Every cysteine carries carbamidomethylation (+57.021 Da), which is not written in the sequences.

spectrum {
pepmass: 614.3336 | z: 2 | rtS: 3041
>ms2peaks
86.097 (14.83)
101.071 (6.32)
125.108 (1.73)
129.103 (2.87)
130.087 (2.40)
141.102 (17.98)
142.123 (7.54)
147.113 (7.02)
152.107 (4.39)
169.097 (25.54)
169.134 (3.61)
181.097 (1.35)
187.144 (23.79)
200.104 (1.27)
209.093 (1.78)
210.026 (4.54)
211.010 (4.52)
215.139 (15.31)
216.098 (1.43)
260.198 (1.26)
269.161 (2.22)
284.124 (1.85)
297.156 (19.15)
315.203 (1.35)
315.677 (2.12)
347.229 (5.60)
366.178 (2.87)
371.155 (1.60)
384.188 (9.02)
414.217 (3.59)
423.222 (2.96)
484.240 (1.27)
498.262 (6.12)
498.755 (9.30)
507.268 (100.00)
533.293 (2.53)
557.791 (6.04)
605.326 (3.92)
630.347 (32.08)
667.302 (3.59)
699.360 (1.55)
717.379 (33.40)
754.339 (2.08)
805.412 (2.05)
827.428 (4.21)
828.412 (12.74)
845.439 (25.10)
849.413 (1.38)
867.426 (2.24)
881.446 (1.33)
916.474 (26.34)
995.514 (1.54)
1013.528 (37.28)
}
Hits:
1) LTPAQSPGESIK (prob. 99%)
Mods: none
Elemental formula: C53H90N14O19
Calculated monoisotopic mass: 1226.6507 Da
Precursor error: +1.6 ppm
Cleavages seen: 10 of 11
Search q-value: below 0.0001
From protein: PvdL (pvdL, Q9I157)
Species: Pseudomonas aeruginosa
Measured neutral mass: 1226.653 Da
Order taken from the database: G8-E9
Fragment assignments:
ion	m/z
y(1)+	147.11
y(2)+	260.20
y(3)+	347.23
y(5)+	533.29
y(6)+	630.35
y(6)++	315.68
y(7)+	717.38
y(8)+	845.44
y(8)++	423.22
y(9)+	916.47
y(10)+	1013.53
y(10)++	507.27
y(11)++	557.79
b(2)+	215.14
y(1)-H2O+	129.10
y(1)-NH3+	130.09
y(8)-H2O+	827.43
y(8)-NH3+	828.41
y(8)-H2O++	414.22
y(10)-H2O+	995.51
y(10)-H2O++	498.26
y(10)-NH3++	498.76
a(2)+	187.14
p-H2O++	605.33
internal PA-CO	141.10
internal PA	169.10
internal AQ	200.10
internal QS	216.10
internal PGE	284.12
internal PAQ	297.16
internal SPGE	371.16
internal PAQS	384.19
internal PGESI	484.24
imm L/I	86.10
imm Q	101.07

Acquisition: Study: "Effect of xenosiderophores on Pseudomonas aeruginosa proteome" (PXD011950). The sample analysed here came from Pseudomonas aeruginosa PAO1. Conditions of this sample: strain: PAO1; material: cell lysate; medium: iron-starvation medium. Proteins were subjected to digestion with trypsin. Instrument used: Q Exactive.